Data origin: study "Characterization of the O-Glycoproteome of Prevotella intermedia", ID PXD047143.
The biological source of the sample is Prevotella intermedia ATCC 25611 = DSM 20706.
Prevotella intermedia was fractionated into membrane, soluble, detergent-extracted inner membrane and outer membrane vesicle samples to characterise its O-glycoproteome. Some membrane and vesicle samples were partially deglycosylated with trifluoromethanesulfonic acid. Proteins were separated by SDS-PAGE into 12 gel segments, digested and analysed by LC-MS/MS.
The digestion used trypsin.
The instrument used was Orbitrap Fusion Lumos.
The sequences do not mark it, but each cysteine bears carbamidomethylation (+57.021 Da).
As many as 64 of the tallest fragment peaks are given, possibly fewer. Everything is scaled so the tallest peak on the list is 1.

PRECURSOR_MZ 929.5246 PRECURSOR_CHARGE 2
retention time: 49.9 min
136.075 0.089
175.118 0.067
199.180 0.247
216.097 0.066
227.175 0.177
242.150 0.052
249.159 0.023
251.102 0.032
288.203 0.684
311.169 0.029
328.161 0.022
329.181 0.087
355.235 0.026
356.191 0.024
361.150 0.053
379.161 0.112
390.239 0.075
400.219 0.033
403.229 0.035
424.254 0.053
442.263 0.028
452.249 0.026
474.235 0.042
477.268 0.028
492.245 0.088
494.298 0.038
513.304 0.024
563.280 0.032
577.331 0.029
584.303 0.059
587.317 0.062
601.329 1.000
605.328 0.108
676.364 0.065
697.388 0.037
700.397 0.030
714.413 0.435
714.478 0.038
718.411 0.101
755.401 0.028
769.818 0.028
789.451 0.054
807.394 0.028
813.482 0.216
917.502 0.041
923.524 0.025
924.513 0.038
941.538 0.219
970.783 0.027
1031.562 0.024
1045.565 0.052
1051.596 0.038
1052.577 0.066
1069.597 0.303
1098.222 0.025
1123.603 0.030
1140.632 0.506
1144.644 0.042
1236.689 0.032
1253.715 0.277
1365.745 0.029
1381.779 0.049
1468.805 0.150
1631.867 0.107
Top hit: IIYSQLAQQVLPTDLR
How sure: 0.99
PTMs: none
Formula: C84H140N22O25
Calculated monoisotopic mass: 1857.0360 Da
Error: -0.7 ppm
Intensity explained: 91%
Bond coverage: 13 of 15
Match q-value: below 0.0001
Organism: Prevotella intermedia
Assigned peaks:
  175.118 y1
  288.203 y2
  403.229 y3
  601.329 y5
  714.413 y6
  813.482 y7
  941.538 y8
  1069.597 y9
  1140.632 y10
  1253.715 y11
  1381.779 y12
  1468.805 y13
  1631.867 y14
  227.175 b2
  390.239 b3
  477.268 b4
  605.328 b5
  718.411 b6
  789.451 b7
  917.502 b8
  1045.565 b9
  1144.644 b10
  584.303 y5-NH3
  697.388 y6-NH3
  923.524 y8-H2O
  924.513 y8-NH3
  1051.596 y9-H2O
  1052.577 y9-NH3
  1123.603 y10-NH3
  1236.689 y11-NH3
  587.317 b5-H2O
  700.397 b6-H2O
  199.180 a2
  577.331 a5
  216.097 internal SQ
  242.150 internal QL
  251.102 internal YS
  311.169 internal SQL-H2O
  328.161 internal AQQ
  329.181 internal SQL
  356.191 internal QQV
  361.150 internal YSQ-H2O
  379.161 internal YSQ
  400.219 internal SQLA
  492.245 internal IYSQ
  136.075 immonium Y